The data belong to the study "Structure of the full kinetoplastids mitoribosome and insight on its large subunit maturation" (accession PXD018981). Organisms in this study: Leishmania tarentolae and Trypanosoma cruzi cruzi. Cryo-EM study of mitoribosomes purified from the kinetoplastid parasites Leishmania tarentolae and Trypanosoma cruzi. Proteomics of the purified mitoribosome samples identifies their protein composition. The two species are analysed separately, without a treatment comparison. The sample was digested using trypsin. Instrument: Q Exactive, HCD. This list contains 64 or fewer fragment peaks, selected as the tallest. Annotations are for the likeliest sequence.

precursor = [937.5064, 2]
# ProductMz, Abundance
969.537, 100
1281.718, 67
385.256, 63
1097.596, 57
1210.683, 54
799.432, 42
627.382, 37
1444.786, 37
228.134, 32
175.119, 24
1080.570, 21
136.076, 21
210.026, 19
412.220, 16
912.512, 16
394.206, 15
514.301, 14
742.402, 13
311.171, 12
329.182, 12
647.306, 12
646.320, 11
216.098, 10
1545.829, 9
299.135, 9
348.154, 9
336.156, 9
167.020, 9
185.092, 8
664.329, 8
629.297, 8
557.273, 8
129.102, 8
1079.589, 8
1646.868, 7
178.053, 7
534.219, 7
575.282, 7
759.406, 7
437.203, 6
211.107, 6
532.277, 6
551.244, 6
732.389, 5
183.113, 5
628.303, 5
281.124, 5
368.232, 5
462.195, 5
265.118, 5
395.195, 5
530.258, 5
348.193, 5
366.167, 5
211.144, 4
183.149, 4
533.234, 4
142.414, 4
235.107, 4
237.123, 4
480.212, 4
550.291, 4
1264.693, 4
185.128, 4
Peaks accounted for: y1 +R = 175.119 | y3 +PL = 385.256 | y4 +E = 514.301 | y5 +L = 627.382 | y7 +GD = 799.432 | y8 +L = 912.512 | y9 +G = 969.537 | y10 +Q = 1097.596 | y11 +L = 1210.683 | y12 +A = 1281.718 | y13 +Y = 1444.786 | y14 +T = 1545.829 | y15 +T = 1646.868 | b2 +LN = 228.134 | b3 +T = 329.182 | b6 +TYA = 664.329 | y3-NH3 = 368.232 | y10-H2O = 1079.589 | y10-NH3 = 1080.570 | y12-NH3 = 1264.693 | b2-NH3 = 211.107 | b3-H2O = 311.171 | b4-H2O = 412.220 | b5-H2O = 575.282 | b6-H2O = 646.320 | b6-NH3 = 647.306 | b7-H2O = 759.406 | internal-PL-CO = 183.149 | internal-AL = 185.128 | internal-PL = 211.144 | internal-NT = 216.098 | internal-YA = 235.107 | internal-TY-CO = 237.123 | internal-TY = 265.118 | internal-TYA = 336.156 | internal-TTY-H2O = 348.154 | internal-YAL = 348.193 | internal-TTY = 366.167 | internal-TTYA = 437.203 | internal-NTTY = 480.212 | immonium Y = 136.076
Best hit: LNTTYALQGLGDLEPLR
P(correct): 99%
Also possible: none close
Modified residues: none | Molecular formula: C83H136N22O27 | Monoisotopic mass: 1872.9945 Da | Bond coverage: 13 of 16 | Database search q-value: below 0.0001 | Precursor neutral mass: 1872.998 Da | Order not fixed by the main ion series: L1-N2, G11-D12, P15-L16